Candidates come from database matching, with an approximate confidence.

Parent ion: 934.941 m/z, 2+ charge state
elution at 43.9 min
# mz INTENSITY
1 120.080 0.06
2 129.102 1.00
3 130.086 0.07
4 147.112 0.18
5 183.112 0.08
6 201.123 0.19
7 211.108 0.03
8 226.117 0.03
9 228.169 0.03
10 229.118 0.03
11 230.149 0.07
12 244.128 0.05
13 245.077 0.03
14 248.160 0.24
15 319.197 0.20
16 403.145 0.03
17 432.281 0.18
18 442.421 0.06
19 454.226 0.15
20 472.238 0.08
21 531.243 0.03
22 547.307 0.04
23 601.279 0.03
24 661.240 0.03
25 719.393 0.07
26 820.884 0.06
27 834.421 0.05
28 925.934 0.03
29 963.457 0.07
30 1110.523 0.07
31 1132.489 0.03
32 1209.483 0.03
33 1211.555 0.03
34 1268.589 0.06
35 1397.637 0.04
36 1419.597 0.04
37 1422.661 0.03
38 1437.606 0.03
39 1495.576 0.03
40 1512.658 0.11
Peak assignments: 120.08 immonium F, 129.10 y1-H2O+, 130.09 y1-NH3+, 147.11 y1+, 201.12 a2+, 211.11 b2-H2O+, 228.17 int(VK), 229.12 b2+, 230.15 y2-H2O+, 244.13 int(KD), 245.08 int(DE), 248.16 y2+, 319.20 y3+, 403.15 int(DEGT), 432.28 y4+, 454.23 b4-H2O+, 472.24 b4+, 547.31 y5+, 601.28 b5+, 719.39 y7+, 820.88 y15++, 834.42 y8+, 925.93 parent-H2O++, 963.46 y9+, 1110.52 y10+, 1132.49 b10-H2O+, 1268.59 y12+, 1397.64 y13+, 1419.60 b13-H2O+, 1437.61 b13+, 1512.66 y14+
Hits:
  EVKDEGTFEDATDIATK, probability 99%
Share of listed intensity explained: 91%
Cleavages seen: 13 of 16
From protein: Lipoprotein (HMPREF9195_01444, A0AA87NQL0)
Precursor neutral mass: 1867.867 Da

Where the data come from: Sample details: material: cell pellet. The protease here was trypsin. Spectra were acquired on Q Exactive.